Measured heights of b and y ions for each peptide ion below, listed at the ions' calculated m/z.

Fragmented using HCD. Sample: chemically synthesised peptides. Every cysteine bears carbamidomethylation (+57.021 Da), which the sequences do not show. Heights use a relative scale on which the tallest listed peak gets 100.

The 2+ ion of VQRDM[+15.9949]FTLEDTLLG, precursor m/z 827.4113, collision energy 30
BEGIN PEAKS
189.123 | 29 = y2
228.134 | 7 = b2
302.207 | 4 = y3
384.235 | 7 = b3
447.711 | 10 = b7^2+
499.262 | 5 = b4
504.253 | 17 = b8^2+
568.774 | 36 = b9^2+
626.287 | 49 = b10^2+
646.298 | 11 = b5
676.811 | 100 = b11^2+
793.366 | 21 = b6
894.414 | 29 = b7
1007.498 | 47 = b8
1136.541 | 25 = b9
1251.567 | 25 = b10
1352.615 | 27 = b11
1465.699 | 21 = b12
END PEAKS

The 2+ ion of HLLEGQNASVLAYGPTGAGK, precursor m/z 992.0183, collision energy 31
BEGIN PEAKS
147.113 | 11 = y1
204.134 | 17 = y2
251.150 | 100 = b2
275.171 | 13 = y3
332.193 | 24 = y4
364.234 | 20 = b3
433.241 | 9 = y5
493.277 | 20 = b4
530.293 | 34 = y6
550.298 | 5 = b5
581.814 | 6 = b11^2+
587.315 | 84 = y7
617.333 | 5 = b12^2+
678.357 | 7 = b6
750.378 | 44 = y8
792.400 | 10 = b7
821.415 | 40 = y9
863.437 | 11 = b8
934.499 | 26 = y10
950.469 | 10 = b9
1033.568 | 9 = y11
1049.537 | 14 = b10
1120.600 | 15 = y12
1162.621 | 15 = b11
1191.637 | 10 = y13
1233.659 | 22 = b12
1305.680 | 11 = y14
1396.722 | 15 = b13
1453.743 | 8 = b14
1490.760 | 16 = y16
1619.802 | 12 = y17
END PEAKS

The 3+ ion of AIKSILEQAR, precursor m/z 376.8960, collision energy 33
BEGIN PEAKS
175.119 | 98 = y1
185.128 | 19 = b2
246.156 | 28 = y2
374.215 | 71 = y3
400.255 | 12 = b4
472.780 | 11 = y8^2+
503.257 | 100 = y4
513.340 | 19 = b5
616.341 | 26 = y5
626.424 | 7 = b6
816.457 | 22 = y7
END PEAKS

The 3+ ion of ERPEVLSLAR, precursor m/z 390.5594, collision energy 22
BEGIN PEAKS
175.119 | 4 = y1
180.124 | 1 = y3^2+
223.640 | 5 = y4^2+
246.156 | 14 = y2
256.627 | 1 = b4^2+
280.182 | 9 = y5^2+
286.151 | 1 = b2
306.161 | 4 = b5^2+
359.240 | 19 = y3
362.703 | 6 = b6^2+
383.204 | 1 = b3
406.219 | 3 = b7^2+
442.764 | 1 = y8^2+
446.272 | 100 = y4
512.246 | 31 = b4
520.814 | 2 = y9^2+
559.356 | 22 = y5
611.315 | 72 = b5
658.425 | 1 = y6
724.399 | 9 = b6
811.431 | 2 = b7
END PEAKS

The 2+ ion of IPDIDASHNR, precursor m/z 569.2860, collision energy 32
BEGIN PEAKS
175.119 | 4 = y1
211.144 | 3 = b2
289.162 | 3 = y2
292.649 | 1 = y5^2+
326.171 | 10 = b3
406.704 | 8 = y7^2+
426.221 | 3 = y3
439.255 | 1 = b4
464.218 | 6 = y8^2+
512.744 | 100 = y9^2+
513.253 | 44 = y4
554.282 | 1 = b5
584.290 | 15 = y5
625.319 | 1 = b6
699.317 | 23 = y6
812.401 | 14 = y7
849.410 | 1 = b8
927.428 | 22 = y8
1024.481 | 11 = y9
END PEAKS

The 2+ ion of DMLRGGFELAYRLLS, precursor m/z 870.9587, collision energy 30
BEGIN PEAKS
106.050 | 1 = y1
219.134 | 3 = y2
247.075 | 10 = b2
332.218 | 1 = y3
360.159 | 3 = b3
453.711 | 1 = b8^2+
510.253 | 3 = b9^2+
516.260 | 10 = b4
545.771 | 4 = b10^2+
573.281 | 1 = b5
627.303 | 1 = b11^2+
651.382 | 3 = y5
691.383 | 5 = y12^2+
705.353 | 23 = b12^2+
722.420 | 4 = y6
747.925 | 7 = y13^2+
761.895 | 8 = b13^2+
777.371 | 1 = b7
813.445 | 100 = y14^2+
818.437 | 28 = b14^2+
835.504 | 10 = y7
906.414 | 9 = b8
964.546 | 2 = y8
1019.498 | 4 = b9
1090.535 | 7 = b10
1111.615 | 1 = y9
1168.636 | 3 = y10
1225.658 | 12 = y11
1253.598 | 2 = b11
END PEAKS

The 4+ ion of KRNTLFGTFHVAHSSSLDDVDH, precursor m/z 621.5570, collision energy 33
BEGIN PEAKS
156.077 | 100 = y1
271.104 | 13 = y2
307.193 | 3 = b5^2+
370.172 | 5 = y3
380.727 | 2 = b6^2+
459.761 | 2 = b8^2+
485.199 | 4 = y4
500.294 | 1 = b4
503.941 | 4 = b13^3+
532.951 | 3 = b14^3+
533.296 | 4 = b9^2+
590.973 | 2 = b16^3+
600.226 | 10 = y5
601.825 | 9 = b10^2+
651.359 | 5 = b11^2+
667.010 | 3 = b18^3+
686.878 | 8 = b12^2+
705.352 | 3 = b19^3+
709.818 | 3 = y13^2+
713.310 | 4 = y6
755.407 | 4 = b13^2+
783.353 | 3 = y14^2+
785.709 | 2 = y21^3+
800.342 | 6 = y7
862.387 | 3 = y16^2+
887.374 | 3 = y8
974.406 | 4 = y9
1182.502 | 2 = y11
END PEAKS

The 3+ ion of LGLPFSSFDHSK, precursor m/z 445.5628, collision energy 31
BEGIN PEAKS
147.113 | 6 = y1
171.113 | 21 = b2
234.145 | 10 = y2
284.197 | 7 = b3
317.153 | 2 = y5^2+
360.669 | 2 = y6^2+
371.204 | 17 = y3
381.250 | 4 = b4
404.185 | 3 = y7^2+
477.719 | 8 = y8^2+
486.231 | 11 = y4
526.246 | 100 = y9^2+
528.318 | 2 = b5
582.788 | 3 = y10^2+
611.299 | 2 = y11^2+
633.299 | 11 = y5
720.331 | 21 = y6
807.363 | 63 = y7
954.432 | 35 = y8
1051.484 | 10 = y9
END PEAKS

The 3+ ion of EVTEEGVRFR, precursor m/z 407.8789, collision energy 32
BEGIN PEAKS
175.119 | 6 = y1
229.118 | 1 = b2
239.648 | 1 = y3^2+
289.182 | 1 = y4^2+
317.693 | 20 = y5^2+
322.187 | 3 = y2
382.214 | 36 = y6^2+
446.735 | 39 = y7^2+
478.288 | 1 = y3
497.259 | 100 = y8^2+
546.793 | 5 = y9^2+
634.378 | 2 = y5
763.421 | 2 = y6
892.464 | 1 = y7
END PEAKS

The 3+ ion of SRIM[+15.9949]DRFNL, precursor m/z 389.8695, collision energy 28
BEGIN PEAKS
132.102 | 25 = y1
244.140 | 12 = b2
357.224 | 13 = b3
388.198 | 26 = b6^2+
461.732 | 15 = b7^2+
518.753 | 100 = b8^2+
END PEAKS